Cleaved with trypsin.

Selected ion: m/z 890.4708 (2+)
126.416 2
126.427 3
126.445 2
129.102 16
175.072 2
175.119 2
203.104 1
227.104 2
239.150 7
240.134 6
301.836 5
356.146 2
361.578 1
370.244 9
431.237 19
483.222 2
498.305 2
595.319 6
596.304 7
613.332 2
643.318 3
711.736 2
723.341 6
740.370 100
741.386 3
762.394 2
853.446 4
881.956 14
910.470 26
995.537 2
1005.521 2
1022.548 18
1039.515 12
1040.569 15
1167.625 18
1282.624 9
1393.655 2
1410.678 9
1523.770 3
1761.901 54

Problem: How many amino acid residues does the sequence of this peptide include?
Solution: 15 residues.

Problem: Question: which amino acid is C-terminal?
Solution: R, arginine.

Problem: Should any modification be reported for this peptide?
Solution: Nope.

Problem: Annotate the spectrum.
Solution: y1+ +R 175.119 | y3+ +QQ 431.237 | y5+ +PD 643.318 | y6+ +P 740.370 | y7+ +I 853.446 | y8+ +G 910.470 | y9+ +E 1039.515 | y10+ +K 1167.625 | y11+ +D 1282.624 | y12+ +Q 1410.678 | y13+ +I 1523.770 | y13++ 762.394 | b3+ +QKI 370.244 | b4+ +Q 498.305 | b5+ +D 613.332 | b9+ 1040.569 | y6-NH3+ 723.341 | y12-NH3+ 1393.655 | b2-H2O+ 239.150 | b2-NH3+ 240.134 | b5-H2O+ 595.319 | b5-NH3+ 596.304 | b9-H2O+ 1022.548 | parent-NH3++ 881.956

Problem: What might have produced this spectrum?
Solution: {"QKIQDKEGIPPDQQR": 0.99}

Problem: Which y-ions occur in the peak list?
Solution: y1, y3, y5, y6, y7, y8, y9, y10, y11, y12 and y13.

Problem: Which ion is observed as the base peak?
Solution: At m/z 740.370 the ion is y6+, which denotes the last 6 residues (PPDQQR), charge 1+.

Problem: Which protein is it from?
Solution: Ubiquitin-like domain-containing protein (SMACR_07925, A0A8S8ZV25), residues 28 to 42; number of other genes with the same peptide: 3.